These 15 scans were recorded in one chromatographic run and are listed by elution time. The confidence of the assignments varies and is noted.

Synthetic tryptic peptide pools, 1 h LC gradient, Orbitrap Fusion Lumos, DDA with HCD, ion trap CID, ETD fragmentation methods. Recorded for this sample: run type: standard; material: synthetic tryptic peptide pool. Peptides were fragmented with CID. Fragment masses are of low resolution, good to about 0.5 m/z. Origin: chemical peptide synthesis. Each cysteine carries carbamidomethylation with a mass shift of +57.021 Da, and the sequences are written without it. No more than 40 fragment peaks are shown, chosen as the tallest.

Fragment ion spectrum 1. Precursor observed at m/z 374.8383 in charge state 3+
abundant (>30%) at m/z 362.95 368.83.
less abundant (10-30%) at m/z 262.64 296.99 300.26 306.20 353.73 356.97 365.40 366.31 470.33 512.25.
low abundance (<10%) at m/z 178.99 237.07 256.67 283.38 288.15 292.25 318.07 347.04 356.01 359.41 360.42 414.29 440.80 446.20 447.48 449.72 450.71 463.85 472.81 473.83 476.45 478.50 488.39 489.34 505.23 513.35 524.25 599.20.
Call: VHTGESPHVC
Estimated confidence: 80%
Next best: anything else - 20%
Peak assignments:
m/z 368.83: precursor-H2O+++
m/z 512.25: y4
m/z 306.20: b6++
m/z 262.64: b5++
m/z 300.26: y5++
m/z 472.81: b9++
m/z 513.35: y4 isotope
m/z 524.25: b5
m/z 599.20: y5
m/z 178.99: y1
m/z 237.07: b2

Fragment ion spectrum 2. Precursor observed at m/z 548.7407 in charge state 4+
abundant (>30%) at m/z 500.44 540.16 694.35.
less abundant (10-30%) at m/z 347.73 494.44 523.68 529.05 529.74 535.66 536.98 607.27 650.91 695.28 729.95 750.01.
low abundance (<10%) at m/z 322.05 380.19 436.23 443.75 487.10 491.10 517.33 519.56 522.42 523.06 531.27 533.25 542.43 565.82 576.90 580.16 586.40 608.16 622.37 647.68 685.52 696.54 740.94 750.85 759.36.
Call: PHGVSMKHYDCGESGNNFR
Estimated confidence: 90%
Next best: n/a
Calculated monoisotopic mass: 2190.9324 Da
Peak assignments:
m/z 500.44: b13+++
m/z 694.35: y6
m/z 750.01: b13++
m/z 650.91: y11-H2O++
m/z 607.27: y5
m/z 347.73: y6++
m/z 695.28: y6 isotope
m/z 436.23: y3
m/z 576.90: b10++
m/z 533.25: y4-NH3
m/z 608.16: y5 isotope
m/z 322.05: y2
m/z 685.52: b12++

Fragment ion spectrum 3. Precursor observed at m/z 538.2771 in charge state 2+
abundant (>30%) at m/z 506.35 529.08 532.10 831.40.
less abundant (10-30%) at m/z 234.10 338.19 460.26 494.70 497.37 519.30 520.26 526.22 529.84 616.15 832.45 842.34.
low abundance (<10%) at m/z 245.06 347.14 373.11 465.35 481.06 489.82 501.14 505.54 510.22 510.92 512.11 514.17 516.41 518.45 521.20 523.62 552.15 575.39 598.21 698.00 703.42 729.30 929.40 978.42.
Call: PM(ox)GAQDLISK
Estimated confidence: 99%
Next best: n/a
Calculated monoisotopic mass: 1074.5379 Da; Peptide ends: one end was not made by the enzyme
Peak assignments:
m/z 831.40: y8
m/z 529.08: precursor-H2O++
m/z 460.26: y4
m/z 616.15: b6
m/z 234.10: y2
m/z 842.34: b8
m/z 832.45: y8 isotope
m/z 245.06: b2
m/z 489.82: y9++
m/z 729.30: b7
m/z 575.39: y5
m/z 501.14: b5
m/z 978.42: y9
m/z 703.42: y6
m/z 347.14: y3
m/z 373.11: b4
m/z 929.40: b9
m/z 598.21: b6-H2O

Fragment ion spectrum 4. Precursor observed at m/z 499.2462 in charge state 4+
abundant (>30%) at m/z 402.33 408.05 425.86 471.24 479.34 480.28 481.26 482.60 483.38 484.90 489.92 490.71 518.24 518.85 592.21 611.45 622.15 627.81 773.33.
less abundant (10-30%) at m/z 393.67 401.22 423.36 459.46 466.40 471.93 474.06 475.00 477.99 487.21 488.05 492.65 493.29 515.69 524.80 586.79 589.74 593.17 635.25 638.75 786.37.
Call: LN(deam)GHPPGVWANGSAPHPER
Estimated confidence: 90%
Next best: n/a
Calculated monoisotopic mass: 1992.9555 Da
Peak assignments:
m/z 480.28: b9++
m/z 482.60: y9++
m/z 627.81: y18+++
m/z 408.05: y11+++
m/z 518.24: y10++
m/z 773.33: b8
m/z 611.45: y11++
m/z 524.80: y15+++
m/z 786.37: y15++
m/z 635.25: y5
m/z 515.69: b10++
m/z 423.36: b4
m/z 401.22: y3

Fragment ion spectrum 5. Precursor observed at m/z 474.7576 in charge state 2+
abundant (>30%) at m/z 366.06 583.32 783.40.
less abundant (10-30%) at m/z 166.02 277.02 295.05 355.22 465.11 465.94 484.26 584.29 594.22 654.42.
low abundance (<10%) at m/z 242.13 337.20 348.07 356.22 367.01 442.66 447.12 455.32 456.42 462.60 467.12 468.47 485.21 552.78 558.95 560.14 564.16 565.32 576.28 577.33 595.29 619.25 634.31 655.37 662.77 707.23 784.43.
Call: KLIEVAEM(ox)
Estimated confidence: 99%
Next best: n/a
Calculated monoisotopic mass: 947.4998 Da; Peptide ends: one end was not made by the enzyme
Peak assignments:
m/z 583.32: b5
m/z 366.06: y3
m/z 783.40: b7
m/z 465.94: precursor-H2O++
m/z 465.11: y4
m/z 654.42: b6
m/z 355.22: b3
m/z 594.22: y5
m/z 584.29: b5 isotope
m/z 166.02: y1
m/z 484.26: b4
m/z 277.02: y2-H2O
m/z 295.05: y2
m/z 784.43: b7 isotope
m/z 655.37: b6 isotope
m/z 367.01: y3 isotope
m/z 707.23: y6
m/z 348.07: y3-H2O
m/z 595.29: y5 isotope
m/z 356.22: b3 isotope
m/z 576.28: y5-H2O
m/z 447.12: y4-H2O
m/z 485.21: b4 isotope
m/z 242.13: b2
m/z 565.32: b5-H2O
m/z 337.20: b3-H2O

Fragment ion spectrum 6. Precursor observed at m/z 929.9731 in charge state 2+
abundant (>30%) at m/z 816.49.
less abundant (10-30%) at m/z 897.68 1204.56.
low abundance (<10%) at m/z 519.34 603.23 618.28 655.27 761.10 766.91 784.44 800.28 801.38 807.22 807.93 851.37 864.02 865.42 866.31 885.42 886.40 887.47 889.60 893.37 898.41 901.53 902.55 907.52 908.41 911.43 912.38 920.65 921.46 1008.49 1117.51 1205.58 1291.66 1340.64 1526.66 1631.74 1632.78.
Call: QVPENSPVGSM(ox)VVSVSAR
Estimated confidence: 99%
Next best: n/a
Calculated monoisotopic mass: 1857.9255 Da; Peptide ends: one end was not made by the enzyme
Peak assignments:
m/z 816.49: y16++
m/z 1204.56: y12
m/z 519.34: y5
m/z 1008.49: y10
m/z 1631.74: y16
m/z 1340.64: b13
m/z 655.27: b6
m/z 1291.66: y13
m/z 1205.58: y12 isotope
m/z 851.37: b8
m/z 1632.78: y16 isotope

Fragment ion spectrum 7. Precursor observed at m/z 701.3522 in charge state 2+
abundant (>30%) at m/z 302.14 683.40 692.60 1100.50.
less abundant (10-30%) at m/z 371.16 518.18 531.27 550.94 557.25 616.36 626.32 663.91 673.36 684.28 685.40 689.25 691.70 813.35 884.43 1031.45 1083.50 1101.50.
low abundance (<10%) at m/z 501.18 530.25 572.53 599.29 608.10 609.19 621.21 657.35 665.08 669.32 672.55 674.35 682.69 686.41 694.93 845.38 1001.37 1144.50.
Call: CPLFAQQRVPEG
Estimated confidence: 99%
Next best: n/a
Calculated monoisotopic mass: 1400.6871 Da; Peptide ends: one end was not made by the enzyme
Peak assignments:
m/z 1100.50: b9
m/z 692.60: precursor-H2O++
m/z 302.14: y3
m/z 663.91: b11++
m/z 884.43: y8
m/z 1031.45: y9
m/z 1101.50: b9 isotope
m/z 550.94: b9++
m/z 689.25: a6
m/z 813.35: y7
m/z 371.16: b3
m/z 685.40: y6
m/z 557.25: y5
m/z 518.18: b4
m/z 1083.50: b9-NH3
m/z 599.29: b10++
m/z 501.18: b8++ or b4-NH3
m/z 621.21: y11++
m/z 1001.37: b8
m/z 686.41: y6 isotope
m/z 1144.50: y10
m/z 845.38: b7

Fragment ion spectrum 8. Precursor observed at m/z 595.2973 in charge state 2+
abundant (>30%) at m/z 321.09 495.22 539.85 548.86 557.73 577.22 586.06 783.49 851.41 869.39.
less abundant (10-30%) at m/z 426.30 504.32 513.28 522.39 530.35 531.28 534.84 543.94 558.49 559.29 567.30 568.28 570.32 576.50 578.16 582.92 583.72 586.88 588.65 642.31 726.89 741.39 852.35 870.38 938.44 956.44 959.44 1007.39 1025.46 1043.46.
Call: ETAFVHAISSAG
Estimated confidence: 99%
Next best: n/a
Calculated monoisotopic mass: 1188.5775 Da; Peptide ends: one end was not made by the enzyme
Peak assignments:
m/z 869.39: b8
m/z 557.73: b11++
m/z 586.06: precursor-H2O++
m/z 851.41: b8-H2O
m/z 321.09: y4
m/z 870.38: b8 isotope
m/z 1025.46: b10-H2O
m/z 956.44: b9
m/z 852.35: b8-H2O isotope
m/z 938.44: b9-H2O
m/z 741.39: y8
m/z 1043.46: b10
m/z 530.35: b5-H2O
m/z 642.31: y7
m/z 959.44: y10

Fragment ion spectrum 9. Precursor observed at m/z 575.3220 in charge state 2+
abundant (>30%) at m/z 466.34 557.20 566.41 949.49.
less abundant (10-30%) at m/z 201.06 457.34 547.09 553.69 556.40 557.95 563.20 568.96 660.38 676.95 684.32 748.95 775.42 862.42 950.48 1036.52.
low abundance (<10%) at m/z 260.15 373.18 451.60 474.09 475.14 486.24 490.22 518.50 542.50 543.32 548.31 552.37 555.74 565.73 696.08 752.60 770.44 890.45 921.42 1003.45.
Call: LSSSDSSLLLK
Estimated confidence: 99%
Next best: n/a
Calculated monoisotopic mass: 1148.6289 Da; Peptide ends: one end was not made by the enzyme
Peak assignments:
m/z 466.34: y9-H2O++
m/z 566.41: precursor-H2O++
m/z 949.49: y9
m/z 660.38: y6
m/z 556.40: y5-NH3
m/z 950.48: y9 isotope
m/z 201.06: b2
m/z 775.42: y7
m/z 862.42: y8
m/z 1036.52: y10
m/z 1003.45: b10
m/z 486.24: y4
m/z 490.22: b5
m/z 373.18: y3
m/z 890.45: b9

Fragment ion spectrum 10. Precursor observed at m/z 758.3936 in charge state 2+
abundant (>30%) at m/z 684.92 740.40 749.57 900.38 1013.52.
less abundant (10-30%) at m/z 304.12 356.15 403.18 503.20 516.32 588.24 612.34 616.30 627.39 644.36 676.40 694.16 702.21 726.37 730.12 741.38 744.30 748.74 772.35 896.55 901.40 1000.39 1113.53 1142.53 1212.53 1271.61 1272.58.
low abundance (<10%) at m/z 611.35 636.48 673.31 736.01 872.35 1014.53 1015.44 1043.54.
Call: FPEEIQQQIVRE
Estimated confidence: 99%
Next best: n/a
Calculated monoisotopic mass: 1514.7729 Da; Peptide ends: one end was not made by the enzyme
Peak assignments:
m/z 684.92: y11++ or b11++
m/z 749.57: precursor-H2O++
m/z 900.38: y7
m/z 1013.52: y8
m/z 772.35: y6
m/z 304.12: y2
m/z 644.36: y5
m/z 1142.53: y9
m/z 403.18: y3
m/z 1271.61: y10
m/z 1212.53: b10
m/z 516.32: y4
m/z 726.37: b6-H2O
m/z 744.30: b6
m/z 1113.53: b9
m/z 616.30: b5
m/z 627.39: y5-NH3 or y10-H2O++
m/z 356.15: b3-H2O
m/z 588.24: a5
m/z 1000.39: b8
m/z 901.40: y7 isotope
m/z 1272.58: y10 isotope
m/z 503.20: b4
m/z 1014.53: y8 isotope
m/z 872.35: b7
m/z 636.48: y10++

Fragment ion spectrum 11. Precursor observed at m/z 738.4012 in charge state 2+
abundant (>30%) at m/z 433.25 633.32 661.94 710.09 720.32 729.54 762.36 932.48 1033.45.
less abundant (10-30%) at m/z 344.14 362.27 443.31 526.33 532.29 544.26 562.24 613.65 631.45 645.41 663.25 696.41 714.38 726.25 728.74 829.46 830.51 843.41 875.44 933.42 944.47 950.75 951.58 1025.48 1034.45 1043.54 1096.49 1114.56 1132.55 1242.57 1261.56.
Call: TLEVTGLETVAQSK
Estimated confidence: 99%
Next best: n/a
Calculated monoisotopic mass: 1474.7879 Da; Peptide ends: one end was not made by the enzyme
Peak assignments:
m/z 729.54: precursor-H2O++
m/z 932.48: y9
m/z 1033.45: y10
m/z 762.36: y7
m/z 433.25: y4
m/z 633.32: y6
m/z 714.38: b7
m/z 1132.55: y11
m/z 1025.48: b10-H2O
m/z 631.45: y12++
m/z 1242.57: b12
m/z 1043.54: b10
m/z 1261.56: y12
m/z 843.41: b8
m/z 1114.56: b11
m/z 532.29: y5
m/z 344.14: b3
m/z 362.27: y3
m/z 1034.45: y10 isotope
m/z 443.31: b4
m/z 933.42: y9 isotope
m/z 875.44: y8
m/z 526.33: b5-H2O
m/z 544.26: b5
m/z 1096.49: b11-H2O
m/z 696.41: b7-H2O
m/z 944.47: b9

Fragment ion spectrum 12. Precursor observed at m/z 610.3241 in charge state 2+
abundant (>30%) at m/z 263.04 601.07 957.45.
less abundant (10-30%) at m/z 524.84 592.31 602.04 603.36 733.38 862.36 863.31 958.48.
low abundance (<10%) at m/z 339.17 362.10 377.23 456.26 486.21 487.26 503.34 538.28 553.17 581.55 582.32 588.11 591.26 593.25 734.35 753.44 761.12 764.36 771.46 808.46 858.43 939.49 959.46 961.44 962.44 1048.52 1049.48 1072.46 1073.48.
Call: VDLKFPASVPM(ox)
Estimated confidence: 99%
Next best: n/a
Calculated monoisotopic mass: 1218.6318 Da; Peptide ends: one end was not made by the enzyme
Peak assignments:
m/z 957.45: b9
m/z 263.04: y2
m/z 601.07: precursor-H2O++
m/z 958.48: b9 isotope
m/z 603.36: b5
m/z 771.46: b7
m/z 764.36: y7
m/z 858.43: b8
m/z 503.34: y9++
m/z 939.49: b9-H2O
m/z 753.44: b7-H2O
m/z 456.26: b4
m/z 362.10: y3

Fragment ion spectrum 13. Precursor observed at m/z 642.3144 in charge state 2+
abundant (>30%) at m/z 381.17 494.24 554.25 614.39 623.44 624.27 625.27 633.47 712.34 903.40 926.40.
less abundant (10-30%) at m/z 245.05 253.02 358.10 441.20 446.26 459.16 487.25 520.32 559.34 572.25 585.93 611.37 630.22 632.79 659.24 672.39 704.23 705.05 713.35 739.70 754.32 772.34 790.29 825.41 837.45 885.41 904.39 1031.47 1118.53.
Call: DEITLSMLKSM(ox)
Estimated confidence: 99%
Next best: n/a
Calculated monoisotopic mass: 1282.6149 Da; Peptide ends: one end was not made by the enzyme
Peak assignments:
m/z 712.34: y6
m/z 633.47: precursor-H2O++
m/z 381.17: y3
m/z 494.24: y4
m/z 625.27: y5
m/z 903.40: b8
m/z 554.25: b5-H2O
m/z 926.40: y8
m/z 825.41: y7
m/z 1031.47: b9
m/z 885.41: b8-H2O
m/z 772.34: b7-H2O
m/z 572.25: b5
m/z 253.02: y2
m/z 713.35: y6 isotope
m/z 441.20: b4-H2O
m/z 459.16: b4
m/z 790.29: b7
m/z 245.05: b2
m/z 904.39: b8 isotope
m/z 659.24: b6
m/z 520.32: y9++
m/z 358.10: b3
m/z 1118.53: b10

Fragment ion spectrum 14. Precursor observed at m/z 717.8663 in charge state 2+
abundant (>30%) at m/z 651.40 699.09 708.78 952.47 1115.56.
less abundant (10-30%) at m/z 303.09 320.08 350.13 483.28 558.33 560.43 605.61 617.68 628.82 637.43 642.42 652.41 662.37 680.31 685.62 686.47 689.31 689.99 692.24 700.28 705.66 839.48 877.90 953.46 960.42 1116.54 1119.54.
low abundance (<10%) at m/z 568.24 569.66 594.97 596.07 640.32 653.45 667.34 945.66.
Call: SLDPVQKALYWD
Estimated confidence: 99%
Next best: n/a
Calculated monoisotopic mass: 1433.7191 Da; Peptide ends: one end was not made by the enzyme
Peak assignments:
m/z 1115.56: b10
m/z 651.40: b11++
m/z 708.78: precursor-H2O++
m/z 952.47: b9
m/z 617.68: y10++
m/z 320.08: y2
m/z 483.28: y3
m/z 303.09: y2-NH3
m/z 560.43: y9++
m/z 1116.54: b10 isotope
m/z 1119.54: y9
m/z 953.46: b9 isotope
m/z 558.33: b10++
m/z 839.48: b8
m/z 640.32: b6
m/z 667.34: y5

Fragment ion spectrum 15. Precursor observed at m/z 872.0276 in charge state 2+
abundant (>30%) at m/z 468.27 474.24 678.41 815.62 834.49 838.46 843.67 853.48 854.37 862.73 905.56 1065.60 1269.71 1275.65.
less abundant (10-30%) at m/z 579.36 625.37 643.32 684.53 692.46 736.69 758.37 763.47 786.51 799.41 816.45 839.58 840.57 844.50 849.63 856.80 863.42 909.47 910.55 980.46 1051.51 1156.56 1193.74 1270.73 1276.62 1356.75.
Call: PLLAALLAAACPLPPVR
Estimated confidence: 90%
Next best: n/a
Calculated monoisotopic mass: 1742.0277 Da; Peptide ends: one end was not made by the enzyme
Peak assignments:
m/z 862.73: precursor-H2O++
m/z 838.46: y7
m/z 1275.65: b13
m/z 468.27: y4
m/z 834.49: b9
m/z 905.56: b10
m/z 1065.60: b11
m/z 678.41: y6
m/z 839.58: y7 isotope
m/z 980.46: y9
m/z 909.47: y8
m/z 763.47: b8
m/z 1276.62: b13 isotope
m/z 692.46: b7
m/z 1051.51: y10
m/z 910.55: y8 isotope
m/z 579.36: b6